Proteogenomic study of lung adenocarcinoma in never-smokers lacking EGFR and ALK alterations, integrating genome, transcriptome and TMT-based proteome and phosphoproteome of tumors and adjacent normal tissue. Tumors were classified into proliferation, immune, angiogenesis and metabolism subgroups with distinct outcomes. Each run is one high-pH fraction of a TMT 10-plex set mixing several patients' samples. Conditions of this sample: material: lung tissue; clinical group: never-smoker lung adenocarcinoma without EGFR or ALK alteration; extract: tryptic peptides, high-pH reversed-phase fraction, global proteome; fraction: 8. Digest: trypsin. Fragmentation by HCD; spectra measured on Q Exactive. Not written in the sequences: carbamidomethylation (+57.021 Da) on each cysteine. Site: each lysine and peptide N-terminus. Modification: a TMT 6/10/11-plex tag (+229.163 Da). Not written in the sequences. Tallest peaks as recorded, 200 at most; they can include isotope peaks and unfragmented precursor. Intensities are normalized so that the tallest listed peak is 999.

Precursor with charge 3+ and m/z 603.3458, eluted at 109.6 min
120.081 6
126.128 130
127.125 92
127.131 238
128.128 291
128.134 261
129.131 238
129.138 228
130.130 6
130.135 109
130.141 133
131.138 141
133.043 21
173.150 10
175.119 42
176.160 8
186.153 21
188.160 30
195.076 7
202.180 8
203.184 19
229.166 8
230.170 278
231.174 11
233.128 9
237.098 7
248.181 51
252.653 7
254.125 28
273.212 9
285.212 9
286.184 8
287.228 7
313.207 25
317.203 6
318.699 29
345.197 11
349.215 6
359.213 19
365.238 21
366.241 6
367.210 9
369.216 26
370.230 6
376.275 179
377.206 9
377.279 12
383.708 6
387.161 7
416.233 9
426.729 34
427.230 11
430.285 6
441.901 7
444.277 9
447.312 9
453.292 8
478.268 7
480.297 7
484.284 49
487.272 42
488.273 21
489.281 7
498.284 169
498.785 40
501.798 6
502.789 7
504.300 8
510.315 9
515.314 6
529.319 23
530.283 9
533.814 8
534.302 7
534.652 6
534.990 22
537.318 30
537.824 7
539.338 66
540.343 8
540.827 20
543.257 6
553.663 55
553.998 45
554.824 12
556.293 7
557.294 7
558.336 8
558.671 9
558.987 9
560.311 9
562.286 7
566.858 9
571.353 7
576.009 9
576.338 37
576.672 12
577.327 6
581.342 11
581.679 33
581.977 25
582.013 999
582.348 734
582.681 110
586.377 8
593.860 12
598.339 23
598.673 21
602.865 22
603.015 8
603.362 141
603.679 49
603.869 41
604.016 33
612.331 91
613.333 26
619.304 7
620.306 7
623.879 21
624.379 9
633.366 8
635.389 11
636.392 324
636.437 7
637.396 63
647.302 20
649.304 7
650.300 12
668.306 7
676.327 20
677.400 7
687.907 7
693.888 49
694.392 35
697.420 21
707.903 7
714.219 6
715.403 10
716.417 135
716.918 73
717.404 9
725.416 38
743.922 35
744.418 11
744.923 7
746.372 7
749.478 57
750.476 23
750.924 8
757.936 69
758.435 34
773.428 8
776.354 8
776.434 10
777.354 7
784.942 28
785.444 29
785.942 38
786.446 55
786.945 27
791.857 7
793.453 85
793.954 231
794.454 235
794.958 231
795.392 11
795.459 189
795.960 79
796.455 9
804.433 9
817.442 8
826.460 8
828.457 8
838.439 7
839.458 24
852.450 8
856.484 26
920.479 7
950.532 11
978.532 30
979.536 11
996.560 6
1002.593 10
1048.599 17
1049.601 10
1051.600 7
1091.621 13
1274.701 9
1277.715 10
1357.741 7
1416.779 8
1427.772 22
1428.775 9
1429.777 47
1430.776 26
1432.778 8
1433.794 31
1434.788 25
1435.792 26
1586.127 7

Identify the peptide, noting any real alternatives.
M[Oxidation]GQNLNRIPYK
Confidence: 99%
Other contenders: none close

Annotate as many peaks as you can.
126.128 is tag reporter, 127.125 is tag reporter, 127.131 is tag reporter, 128.128 is tag reporter, 128.134 is tag reporter, 129.131 is tag reporter, 129.138 is tag reporter, 130.130 is tag reporter, 130.135 is tag reporter, 130.141 is tag reporter, 131.138 is tag reporter, 230.170 is cleaved tag, 231.174 is cleaved tag isotope, 318.699 is y3++, 349.215 is a1, 370.230 is b2-CH4SO, 376.275 is y1, 377.206 is b1, 377.279 is y1 isotope, 453.292 is y5++, 498.284 is b3-CH4SO, 501.798 is y6-NH3++, 510.315 is y6++, 530.283 is b7++, 539.338 is y2, 540.343 is y2 isotope, 562.286 is b3, 566.858 is y7++, 582.013 is precursor-CH4SO+++, 582.348 is precursor-CH4SO+++ isotope, 582.681 is precursor-CH4SO+++ 2nd isotope, 612.331 is b4-CH4SO, 613.333 is b4-CH4SO isotope, 623.879 is y8++, 624.379 is y8++ isotope, 636.392 is y3, 637.396 is y3 isotope, 676.327 is b4, 687.907 is y9++, 707.903 is y10-NH3++, 716.417 is y10++, 716.918 is y10++ isotope, 725.416 is b5-CH4SO, 749.478 is y4, 750.476 is y4 isotope, 839.458 is b6-CH4SO, 1002.593 is y6-NH3

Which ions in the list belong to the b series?
b1, b3, b4 and b7.

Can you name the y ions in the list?
y1, y2, y3, y4, y5, y6, y7, y8, y9 and y10.